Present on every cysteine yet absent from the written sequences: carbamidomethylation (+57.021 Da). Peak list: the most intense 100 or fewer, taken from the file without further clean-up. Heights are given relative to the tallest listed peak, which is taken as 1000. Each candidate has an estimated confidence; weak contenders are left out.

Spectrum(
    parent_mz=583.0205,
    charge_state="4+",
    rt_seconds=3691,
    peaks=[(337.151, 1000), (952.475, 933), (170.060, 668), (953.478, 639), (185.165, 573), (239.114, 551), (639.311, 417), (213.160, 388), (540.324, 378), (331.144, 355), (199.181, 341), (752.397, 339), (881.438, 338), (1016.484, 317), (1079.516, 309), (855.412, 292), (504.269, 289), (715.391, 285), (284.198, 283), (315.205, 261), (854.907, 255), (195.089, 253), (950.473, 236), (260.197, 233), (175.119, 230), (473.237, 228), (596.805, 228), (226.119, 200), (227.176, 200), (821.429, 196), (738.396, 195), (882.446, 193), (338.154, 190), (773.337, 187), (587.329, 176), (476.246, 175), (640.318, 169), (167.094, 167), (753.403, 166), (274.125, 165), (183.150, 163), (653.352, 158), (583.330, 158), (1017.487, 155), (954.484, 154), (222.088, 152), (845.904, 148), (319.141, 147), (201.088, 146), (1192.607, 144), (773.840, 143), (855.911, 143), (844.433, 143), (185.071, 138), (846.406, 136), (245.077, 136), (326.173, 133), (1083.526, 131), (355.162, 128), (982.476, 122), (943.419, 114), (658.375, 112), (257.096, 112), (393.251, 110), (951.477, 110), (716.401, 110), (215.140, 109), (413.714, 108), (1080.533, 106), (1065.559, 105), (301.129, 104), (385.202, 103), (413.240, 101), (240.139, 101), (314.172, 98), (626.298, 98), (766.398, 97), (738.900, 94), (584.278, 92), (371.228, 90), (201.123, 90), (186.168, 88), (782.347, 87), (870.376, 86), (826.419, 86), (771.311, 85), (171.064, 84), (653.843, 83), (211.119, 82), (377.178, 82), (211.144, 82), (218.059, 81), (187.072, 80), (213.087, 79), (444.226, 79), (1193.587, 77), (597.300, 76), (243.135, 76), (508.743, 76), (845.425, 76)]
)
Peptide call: EN(-17.03)GVTHPIDYHTTDYVDEIK (confidence 0.35)
Ions assigned: y2 260.197 | y3-H2O 371.228 | y4 504.269 | y6 766.398 | b14-H2O++ 773.337 | b14-H2O++ isotope 773.840 | b14++ 782.347 | y14-H2O++ 845.904 | y14-H2O++ isotope 846.406 | y14++ 854.907 | y14++ isotope 855.412 | y14++ 2nd isotope 855.911 | y7 881.438 | y7 isotope 882.446 | y8 982.476 | y9 1083.526

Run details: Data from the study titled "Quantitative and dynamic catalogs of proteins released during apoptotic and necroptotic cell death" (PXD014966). Sample species: Homo sapiens. Recorded for this sample: time: 7 h; method: label-free. Cleaved with trypsin. These are HCD spectra.